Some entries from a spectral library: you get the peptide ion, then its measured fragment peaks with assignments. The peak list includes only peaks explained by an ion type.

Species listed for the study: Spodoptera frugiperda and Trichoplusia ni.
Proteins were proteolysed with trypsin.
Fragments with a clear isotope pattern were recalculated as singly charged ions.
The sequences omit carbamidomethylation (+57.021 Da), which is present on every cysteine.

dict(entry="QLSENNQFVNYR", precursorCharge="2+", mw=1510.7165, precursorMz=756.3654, mzs=[1270.582,1253.571,1183.566,1054.511,940.466,826.435,809.403,747.362,698.366,669.295,551.293,452.225,338.186,329.183,312.158,311.171,242.151,225.124,224.140,217.083,214.155,199.071,175.119], intensities=[100,8,24,45,34,21,10,25,46,4,25,36,14,3,10,4,5,5,12,6,34,3,12], assignment=["y10","y10-NH3","y9","y8","y7","y6","y6-NH3","prec-H2O++","y5","b6-NH3","y4","y3","y2","b3","b3-NH3","b3-H2O","b2","b2-NH3","b2-H2O","int SE","a2","int SE-H2O","y1"])
Chance of being right: 0.99

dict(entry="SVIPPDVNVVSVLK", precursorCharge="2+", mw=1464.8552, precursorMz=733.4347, mzs=[1166.681,1069.627,1020.574,972.577,857.542,622.324,545.368,523.248,446.300,409.209,310.141,300.191,260.197,187.108,159.113,147.112,129.102], intensities=[100,26,3,2,1,4,1,2,2,1,1,2,3,9,5,4,1], assignment=["y11","y10","b10","y9","y8","int PPDVNV","y5","int PPDVN","y4","int PPDV","int PPD","b3","y2","b2","a2","y1","y1-H2O"])
Chance of being right: 0.99

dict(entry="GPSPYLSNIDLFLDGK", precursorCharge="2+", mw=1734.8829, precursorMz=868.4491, mzs=[1494.784,1397.735,1234.665,1121.586,1034.560,920.505,807.426,692.398,579.316,502.224,432.243,430.191,376.186,374.207,348.157,330.144,319.161,261.123,242.114,233.128,224.104,204.134,186.123,185.092,155.082,136.076,129.102,127.087,120.081], intensities=[29,30,59,100,25,7,48,25,33,4,28,5,4,18,7,5,31,45,18,36,11,32,3,5,26,2,4,25,2], assignment=["y13","y12","y11","y10","y9","y8","y7","y6","y5","b5","y4","int SNID","int DLF","int PYL","int SPY","int SPY-H2O","y3","int PY","b3","int PY-CO","b3-H2O","y2","y2-H2O","int PS","b2","immonium Y","y1-H2O","a2","immonium F"])
Chance of being right: 0.99

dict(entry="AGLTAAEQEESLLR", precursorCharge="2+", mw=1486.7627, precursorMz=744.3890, mzs=[1246.629,1145.580,1074.541,1003.504,874.458,746.405,617.363,488.322,467.259,396.226,325.188,272.160,242.149,175.119,173.092,145.097], intensities=[27,66,100,67,35,15,7,6,4,5,11,4,6,7,6,4], assignment=["y11","y10","y9","y8","y7","y6","y5","y4","b6-H2O","b5-H2O","b4-H2O","int GLT","b3","y1","int TA","int TA-CO"])
Chance of being right: 0.99